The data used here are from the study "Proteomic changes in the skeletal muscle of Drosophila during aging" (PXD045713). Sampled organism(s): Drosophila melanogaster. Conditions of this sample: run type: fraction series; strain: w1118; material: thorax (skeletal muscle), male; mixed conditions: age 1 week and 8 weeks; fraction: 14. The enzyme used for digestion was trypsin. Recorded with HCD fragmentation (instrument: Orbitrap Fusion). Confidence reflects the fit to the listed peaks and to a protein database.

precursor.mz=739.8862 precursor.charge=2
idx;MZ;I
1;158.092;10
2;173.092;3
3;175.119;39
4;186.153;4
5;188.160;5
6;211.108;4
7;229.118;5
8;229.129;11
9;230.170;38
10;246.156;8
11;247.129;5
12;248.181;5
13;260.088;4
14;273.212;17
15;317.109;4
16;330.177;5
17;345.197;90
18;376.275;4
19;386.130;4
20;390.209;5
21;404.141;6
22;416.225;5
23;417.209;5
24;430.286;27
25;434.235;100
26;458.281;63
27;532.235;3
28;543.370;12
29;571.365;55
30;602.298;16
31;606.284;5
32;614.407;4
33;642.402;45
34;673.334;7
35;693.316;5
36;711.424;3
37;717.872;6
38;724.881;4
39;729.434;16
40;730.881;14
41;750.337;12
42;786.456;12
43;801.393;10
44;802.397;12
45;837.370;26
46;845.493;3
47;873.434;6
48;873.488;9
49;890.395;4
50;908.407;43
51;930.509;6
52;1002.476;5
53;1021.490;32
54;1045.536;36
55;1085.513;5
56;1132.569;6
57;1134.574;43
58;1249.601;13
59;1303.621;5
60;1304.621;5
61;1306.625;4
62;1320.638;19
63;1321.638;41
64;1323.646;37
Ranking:
1) [+229.1629]-DLLASGSGDSTAR: 99%
Modifications: a TMT 6/10/11-plex tag on the N-terminus
Chemical formula: C57[13C]4H104N17[15N]O24
Monoisotopic mass: 1477.7575 Da
Mass error: +0.2 ppm
From protein: F-box-like/WD repeat-containing protein ebi (ebi, Q95RJ9)
Position in protein: 368-380
Taxon: Drosophila melanogaster
Stretches of unproven order: none
Peak labels: 158.092 y1-17, 173.092 internal TA, 175.119 y1, 229.129 y2-17, 230.170 cleaved tag, 246.156 y2, 260.088 internal SGD, 317.109 internal GSGD, 330.177 y3-17, 345.197 b1, 416.225 y4-18, 417.209 y4-17, 430.286 a2, 434.235 y4, 458.281 b2, 532.235 y5-17, 543.370 a3, 571.365 b3, 606.284 y6, 614.407 a4, 642.402 b4, 693.316 y7, 711.424 b5-18, 729.434 b5, 730.881 parent-18(2+), 750.337 y8, 786.456 b6, 837.370 y9, 845.493 a7, 873.488 b7, 890.395 y10-18, 908.407 y10, 930.509 b8, 1021.490 y11, 1045.536 b9, 1132.569 b10, 1134.574 y12